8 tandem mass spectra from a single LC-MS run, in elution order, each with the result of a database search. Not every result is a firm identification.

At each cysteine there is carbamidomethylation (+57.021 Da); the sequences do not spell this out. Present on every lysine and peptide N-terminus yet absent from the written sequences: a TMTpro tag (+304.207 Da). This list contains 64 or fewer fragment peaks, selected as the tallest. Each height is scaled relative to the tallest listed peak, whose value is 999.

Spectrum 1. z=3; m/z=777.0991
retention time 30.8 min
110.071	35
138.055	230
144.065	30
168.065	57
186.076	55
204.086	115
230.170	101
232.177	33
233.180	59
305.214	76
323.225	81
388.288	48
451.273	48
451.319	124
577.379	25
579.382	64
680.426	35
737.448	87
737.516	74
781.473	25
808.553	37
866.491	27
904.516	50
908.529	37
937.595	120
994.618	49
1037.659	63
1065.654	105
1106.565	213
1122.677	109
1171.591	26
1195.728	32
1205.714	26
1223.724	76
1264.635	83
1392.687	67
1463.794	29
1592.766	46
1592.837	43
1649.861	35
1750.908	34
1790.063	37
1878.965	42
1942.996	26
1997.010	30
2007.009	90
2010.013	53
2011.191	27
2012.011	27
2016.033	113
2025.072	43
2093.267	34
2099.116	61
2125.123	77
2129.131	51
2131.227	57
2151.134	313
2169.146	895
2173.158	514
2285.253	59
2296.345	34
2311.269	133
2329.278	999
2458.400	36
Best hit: KAEGAGTE(-h2o)EEGTQK (45%); alternatively KAEGAGTEE(-h2o)EGTQK (40%)
The peaks do not settle the modification site.
Peak annotations for the first candidate:
110.071	35 [?]
138.055	230 [?]
144.065	30 [?]
168.065	57 [?]
186.076	55 [?]
204.086	115 [?]
230.170	101 [?]
232.177	33 [?]
233.180	59 [?]
305.214	76 [cleaved tag]
323.225	81 [?]
388.288	48 [?]
451.273	48 [?]
451.319	124 [y1]
577.379	25 [?]
579.382	64 [y2]
680.426	35 [y3]
737.448	87 [y4]
737.516	74 [b1]
781.473	25 [?]
808.553	37 [b2]
866.491	27 [y5]
904.516	50 [?]
908.529	37 [?]
937.595	120 [b3]
994.618	49 [b4]
1037.659	63 [a5]
1065.654	105 [b5]
1106.565	213 [y7]
1122.677	109 [b6]
1171.591	26 [?]
1195.728	32 [a7]
1205.714	26 [b7-H2O]
1223.724	76 [b7]
1264.635	83 [y9]
1392.687	67 [y11]
1463.794	29 [b9]
1592.766	46 [y13]
1592.837	43 [b10]
1649.861	35 [b11]
1750.908	34 [b12]
1790.063	37 [?]
1878.965	42 [b13]
1942.996	26 [?]
1997.010	30 [?]
2007.009	90 [?]
2010.013	53 [?]
2011.191	27 [?]
2012.011	27 [?]
2016.033	113 [?]
2025.072	43 [?]
2093.267	34 [?]
2099.116	61 [?]
2125.123	77 [?]
2129.131	51 [?]
2131.227	57 [?]
2151.134	313 [?]
2169.146	895 [?]
2173.158	514 [?]
2285.253	59 [?]
2296.345	34 [?]
2311.269	133 [?]
2329.278	999 [precursor]
2458.400	36 [?]

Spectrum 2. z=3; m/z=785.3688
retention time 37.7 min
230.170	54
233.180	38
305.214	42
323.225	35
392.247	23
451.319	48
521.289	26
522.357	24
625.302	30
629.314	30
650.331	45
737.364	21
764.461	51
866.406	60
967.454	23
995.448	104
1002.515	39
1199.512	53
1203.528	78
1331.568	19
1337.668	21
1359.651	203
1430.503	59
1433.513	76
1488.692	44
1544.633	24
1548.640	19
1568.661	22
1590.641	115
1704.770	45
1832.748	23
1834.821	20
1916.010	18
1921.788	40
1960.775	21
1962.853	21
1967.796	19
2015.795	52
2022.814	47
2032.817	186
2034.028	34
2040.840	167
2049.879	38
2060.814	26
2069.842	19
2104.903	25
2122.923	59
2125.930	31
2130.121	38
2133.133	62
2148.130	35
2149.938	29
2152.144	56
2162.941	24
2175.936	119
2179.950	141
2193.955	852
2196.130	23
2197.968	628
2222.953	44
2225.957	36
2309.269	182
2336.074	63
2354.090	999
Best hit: SEESEEPMETDQNAK with a sodium ion in place of a proton (+21.982 Da); the site is not settled (90%)
Peak annotations:
230.170	54 [?]
233.180	38 [?]
305.214	42 [cleaved tag]
323.225	35 [?]
392.247	23 [b1]
451.319	48 [y1]
521.289	26 [b2]
522.357	24 [y2]
625.302	30 [?]
629.314	30 [?]
650.331	45 [b3]
737.364	21 [b4]
764.461	51 [y4]
866.406	60 [b5]
967.454	23 [a6]
995.448	104 [b6]
1002.515	39 [y6]
1199.512	53 [?]
1203.528	78 [?]
1331.568	19 [?]
1337.668	21 [?]
1359.651	203 [y9]
1430.503	59 [?]
1433.513	76 [?]
1488.692	44 [y10]
1544.633	24 [?]
1548.640	19 [?]
1568.661	22 [?]
1590.641	115 [b11]
1704.770	45 [y12]
1832.748	23 [b13]
1834.821	20 [?]
1916.010	18 [?]
1921.788	40 [?]
1960.775	21 [?]
1962.853	21 [y14]
1967.796	19 [?]
2015.795	52 [?]
2022.814	47 [?]
2032.817	186 [?]
2034.028	34 [?]
2040.840	167 [?]
2049.879	38 [?]
2060.814	26 [?]
2069.842	19 [?]
2104.903	25 [?]
2122.923	59 [?]
2125.930	31 [?]
2130.121	38 [?]
2133.133	62 [?]
2148.130	35 [?]
2149.938	29 [?]
2152.144	56 [?]
2162.941	24 [?]
2175.936	119 [?]
2179.950	141 [?]
2193.955	852 [?]
2196.130	23 [?]
2197.968	628 [?]
2222.953	44 [?]
2225.957	36 [?]
2309.269	182 [?]
2336.074	63 [?]
2354.090	999 [precursor]

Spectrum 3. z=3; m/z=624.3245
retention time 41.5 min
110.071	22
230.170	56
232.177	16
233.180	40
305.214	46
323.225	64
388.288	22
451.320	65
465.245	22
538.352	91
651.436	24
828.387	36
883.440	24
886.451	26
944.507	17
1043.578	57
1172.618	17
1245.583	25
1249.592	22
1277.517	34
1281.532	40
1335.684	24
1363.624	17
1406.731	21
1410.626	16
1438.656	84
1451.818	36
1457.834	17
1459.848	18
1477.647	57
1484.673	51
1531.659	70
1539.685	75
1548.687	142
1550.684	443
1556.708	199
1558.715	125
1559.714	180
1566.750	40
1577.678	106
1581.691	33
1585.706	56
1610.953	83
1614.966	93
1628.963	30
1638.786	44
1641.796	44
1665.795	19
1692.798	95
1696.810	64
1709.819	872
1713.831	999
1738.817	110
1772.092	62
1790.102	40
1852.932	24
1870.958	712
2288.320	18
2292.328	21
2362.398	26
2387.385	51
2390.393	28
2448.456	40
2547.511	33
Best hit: unidentified

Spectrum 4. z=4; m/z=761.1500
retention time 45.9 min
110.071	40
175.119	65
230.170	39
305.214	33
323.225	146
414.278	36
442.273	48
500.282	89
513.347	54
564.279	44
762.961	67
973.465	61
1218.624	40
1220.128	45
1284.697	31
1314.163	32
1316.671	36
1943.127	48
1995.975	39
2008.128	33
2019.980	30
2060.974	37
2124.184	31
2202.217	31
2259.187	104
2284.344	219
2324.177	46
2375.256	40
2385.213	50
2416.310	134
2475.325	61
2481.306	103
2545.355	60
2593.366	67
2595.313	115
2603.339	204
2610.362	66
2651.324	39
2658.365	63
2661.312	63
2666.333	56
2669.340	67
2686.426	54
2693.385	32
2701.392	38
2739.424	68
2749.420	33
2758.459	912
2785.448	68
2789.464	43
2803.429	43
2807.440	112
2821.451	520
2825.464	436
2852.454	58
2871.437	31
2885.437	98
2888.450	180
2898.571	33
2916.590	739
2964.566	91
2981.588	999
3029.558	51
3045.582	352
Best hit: unidentified

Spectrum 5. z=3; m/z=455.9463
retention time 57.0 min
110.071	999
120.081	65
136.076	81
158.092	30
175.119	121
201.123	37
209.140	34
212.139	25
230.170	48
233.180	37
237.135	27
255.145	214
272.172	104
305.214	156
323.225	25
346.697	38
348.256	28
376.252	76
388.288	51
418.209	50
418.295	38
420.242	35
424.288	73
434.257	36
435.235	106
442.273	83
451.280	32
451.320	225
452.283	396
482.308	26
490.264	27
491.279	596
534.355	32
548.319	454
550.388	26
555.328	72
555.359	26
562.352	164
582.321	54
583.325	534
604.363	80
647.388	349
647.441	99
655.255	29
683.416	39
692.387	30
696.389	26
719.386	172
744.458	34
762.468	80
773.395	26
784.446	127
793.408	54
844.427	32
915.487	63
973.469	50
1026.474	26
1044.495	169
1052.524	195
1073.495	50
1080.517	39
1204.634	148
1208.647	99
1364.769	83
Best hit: ADIDLT(-h2o)K (45%); alternatively ADLDIT(-h2o)K (45%)
Leucine and isoleucine cannot be told apart here.
Peak annotations for the first candidate:
110.071	999 [?]
120.081	65 [?]
136.076	81 [?]
158.092	30 [?]
175.119	121 [?]
201.123	37 [?]
209.140	34 [?]
212.139	25 [?]
230.170	48 [?]
233.180	37 [?]
237.135	27 [?]
255.145	214 [?]
272.172	104 [?]
305.214	156 [cleaved tag]
323.225	25 [?]
346.697	38 [?]
348.256	28 [a1]
376.252	76 [b1]
388.288	51 [?]
418.209	50 [?]
418.295	38 [?]
420.242	35 [?]
424.288	73 [?]
434.257	36 [?]
435.235	106 [?]
442.273	83 [?]
451.280	32 [?]
451.320	225 [y1]
452.283	396 [?]
482.308	26 [?]
490.264	27 [?]
491.279	596 [b2]
534.355	32 [y2]
548.319	454 [?]
550.388	26 [?]
555.328	72 [?]
555.359	26 [?]
562.352	164 [?]
582.321	54 [?]
583.325	534 [?]
604.363	80 [b3]
647.388	349 [?]
647.441	99 [y3]
655.255	29 [?]
683.416	39 [precursor²⁺]
692.387	30 [?]
696.389	26 [?]
719.386	172 [b4]
744.458	34 [y4-H2O]
762.468	80 [y4]
773.395	26 [?]
784.446	127 [?]
793.408	54 [?]
844.427	32 [?]
915.487	63 [?]
973.469	50 [?]
1026.474	26 [?]
1044.495	169 [?]
1052.524	195 [?]
1073.495	50 [?]
1080.517	39 [?]
1204.634	148 [?]
1208.647	99 [?]
1364.769	83 [?]

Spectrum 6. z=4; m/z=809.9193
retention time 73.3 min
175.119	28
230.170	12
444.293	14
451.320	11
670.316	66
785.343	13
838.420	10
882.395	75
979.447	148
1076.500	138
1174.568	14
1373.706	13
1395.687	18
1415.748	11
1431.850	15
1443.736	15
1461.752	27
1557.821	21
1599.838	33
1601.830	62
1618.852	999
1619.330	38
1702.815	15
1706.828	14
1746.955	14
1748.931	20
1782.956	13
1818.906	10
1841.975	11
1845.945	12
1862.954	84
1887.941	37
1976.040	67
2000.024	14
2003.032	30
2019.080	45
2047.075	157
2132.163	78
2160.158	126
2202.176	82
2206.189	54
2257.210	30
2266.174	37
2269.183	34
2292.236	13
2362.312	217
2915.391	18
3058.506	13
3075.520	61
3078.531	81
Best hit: SSSTGNLLDKDDLALPPPDYGTSSR and a sodium ion in place of a proton (+21.982 Da), position not fixed by the fragments (40%)
Peak annotations:
175.119	28 [y1]
230.170	12 [?]
444.293	14 [?]
451.320	11 [?]
670.316	66 [y6]
785.343	13 [y7]
838.420	10 [b6]
882.395	75 [y8]
979.447	148 [y9]
1076.500	138 [y10]
1174.568	14 [?]
1373.706	13 [y13]
1395.687	18 [?]
1415.748	11 [?]
1431.850	15 [?]
1443.736	15 [?]
1461.752	27 [?]
1557.821	21 [?]
1599.838	33 [?]
1601.830	62 [?]
1618.852	999 [?]
1619.330	38 [?]
1702.815	15 [?]
1706.828	14 [?]
1746.955	14 [?]
1748.931	20 [b11]
1782.956	13 [?]
1818.906	10 [?]
1841.975	11 [?]
1845.945	12 [b12-H2O]
1862.954	84 [?]
1887.941	37 [?]
1976.040	67 [?]
2000.024	14 [?]
2003.032	30 [?]
2019.080	45 [?]
2047.075	157 [?]
2132.163	78 [?]
2160.158	126 [?]
2202.176	82 [?]
2206.189	54 [?]
2257.210	30 [?]
2266.174	37 [?]
2269.183	34 [?]
2292.236	13 [?]
2362.312	217 [?]
2915.391	18 [?]
3058.506	13 [?]
3075.520	61 [?]
3078.531	81 [?]

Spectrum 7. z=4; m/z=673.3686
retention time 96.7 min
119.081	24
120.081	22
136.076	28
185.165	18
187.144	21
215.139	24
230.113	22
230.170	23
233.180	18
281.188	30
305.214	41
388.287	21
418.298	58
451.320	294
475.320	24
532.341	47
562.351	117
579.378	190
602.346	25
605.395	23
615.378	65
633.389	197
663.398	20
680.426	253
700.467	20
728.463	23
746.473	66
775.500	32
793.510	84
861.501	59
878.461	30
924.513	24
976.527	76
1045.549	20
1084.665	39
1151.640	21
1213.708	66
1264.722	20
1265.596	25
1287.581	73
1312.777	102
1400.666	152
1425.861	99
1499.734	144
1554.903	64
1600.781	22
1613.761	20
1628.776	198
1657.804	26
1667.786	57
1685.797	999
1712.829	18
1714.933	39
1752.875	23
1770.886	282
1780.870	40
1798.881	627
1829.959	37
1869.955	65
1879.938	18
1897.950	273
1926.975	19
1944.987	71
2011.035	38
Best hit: LGGTIDDCELVEGLVLTQK and a sodium ion in place of a proton (+21.982 Da), position not fixed by the fragments (90%)
Peak annotations:
119.081	24 [?]
120.081	22 [?]
136.076	28 [?]
185.165	18 [?]
187.144	21 [int TI-CO]
215.139	24 [int TI]
230.113	22 [int TQ]
230.170	23 [?]
233.180	18 [?]
281.188	30 [?]
305.214	41 [cleaved tag]
388.287	21 [?]
418.298	58 [b1]
451.320	294 [y1]
475.320	24 [b2]
532.341	47 [b3]
562.351	117 [y2-NH3]
579.378	190 [y2]
602.346	25 [?]
605.395	23 [a4]
615.378	65 [b4-H2O]
633.389	197 [b4]
663.398	20 [y3-NH3]
680.426	253 [y3]
700.467	20 [?]
728.463	23 [b5-H2O]
746.473	66 [b5]
775.500	32 [y4-H2O]
793.510	84 [y4]
861.501	59 [b6]
878.461	30 [?]
924.513	24 [?]
976.527	76 [b7]
1045.549	20 [?]
1084.665	39 [?]
1151.640	21 [?]
1213.708	66 [y8]
1264.722	20 [?]
1265.596	25 [b9]
1287.581	73 [?]
1312.777	102 [y9]
1400.666	152 [?]
1425.861	99 [y10]
1499.734	144 [?]
1554.903	64 [y11]
1600.781	22 [a12]
1613.761	20 [?]
1628.776	198 [b12]
1657.804	26 [a13]
1667.786	57 [b13-H2O]
1685.797	999 [b13]
1712.829	18 [?]
1714.933	39 [y12]
1752.875	23 [?]
1770.886	282 [a14]
1780.870	40 [b14-H2O]
1798.881	627 [b14]
1829.959	37 [y13]
1869.955	65 [a15]
1879.938	18 [b15-H2O]
1897.950	273 [b15]
1926.975	19 [y14-H2O]
1944.987	71 [y14]
2011.035	38 [b16]

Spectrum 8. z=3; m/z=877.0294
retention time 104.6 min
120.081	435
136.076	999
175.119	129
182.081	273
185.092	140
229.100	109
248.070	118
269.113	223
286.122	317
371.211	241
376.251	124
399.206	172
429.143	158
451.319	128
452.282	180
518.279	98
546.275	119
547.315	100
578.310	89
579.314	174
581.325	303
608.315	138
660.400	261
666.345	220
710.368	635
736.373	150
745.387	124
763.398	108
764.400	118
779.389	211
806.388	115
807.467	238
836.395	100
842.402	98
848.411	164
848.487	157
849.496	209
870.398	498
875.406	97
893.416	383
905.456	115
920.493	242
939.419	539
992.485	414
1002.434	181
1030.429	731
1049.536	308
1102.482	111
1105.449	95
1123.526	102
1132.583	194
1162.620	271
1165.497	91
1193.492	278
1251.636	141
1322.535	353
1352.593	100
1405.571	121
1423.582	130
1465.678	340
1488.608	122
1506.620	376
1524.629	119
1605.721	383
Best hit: FEECCYETTPMGIFMCSY (99%)
Modified residues: only the fixed ones; Order not fixed by the main ion series: P10-M15
Peak annotations:
120.081	435 [immonium F]
136.076	999 [immonium Y]
175.119	129 [?]
182.081	273 [y1]
185.092	140 [?]
229.100	109 [int PM]
248.070	118 [int CS]
269.113	223 [y2]
286.122	317 [int PMG]
371.211	241 [?]
376.251	124 [?]
399.206	172 [int PMGI]
429.143	158 [y3]
451.319	128 [?]
452.282	180 [b1]
518.279	98 [?]
546.275	119 [int PMGIF]
547.315	100 [?]
578.310	89 [?]
579.314	174 [?]
581.325	303 [b2]
608.315	138 [?]
660.400	261 [?]
666.345	220 [?]
710.368	635 [b3]
736.373	150 [?]
745.387	124 [?]
763.398	108 [?]
764.400	118 [?]
779.389	211 [?]
806.388	115 [?]
807.467	238 [?]
836.395	100 [?]
842.402	98 [a4]
848.411	164 [?]
848.487	157 [?]
849.496	209 [?]
870.398	498 [b4]
875.406	97 [?]
893.416	383 [?]
905.456	115 [?]
920.493	242 [?]
939.419	539 [?]
992.485	414 [?]
1002.434	181 [a5]
1030.429	731 [b5]
1049.536	308 [?]
1102.482	111 [?]
1105.449	95 [y9]
1123.526	102 [?]
1132.583	194 [?]
1162.620	271 [?]
1165.497	91 [a6]
1193.492	278 [b6]
1251.636	141 [?]
1322.535	353 [b7]
1352.593	100 [?]
1405.571	121 [b8-H2O]
1423.582	130 [b8]
1465.678	340 [?]
1488.608	122 [?]
1506.620	376 [b9-H2O]
1524.629	119 [b9]
1605.721	383 [?]

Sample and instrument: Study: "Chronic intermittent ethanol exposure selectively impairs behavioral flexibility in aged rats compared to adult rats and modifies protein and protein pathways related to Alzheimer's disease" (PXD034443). Sample organism: Rattus norvegicus. Sample conditions: material: hippocampus; time: aged (70 weeks old at start); tmt mix: ethanol gavage and water gavage rats; fraction: 24. For digestion, trypsin was used. The data come from Q Exactive HF.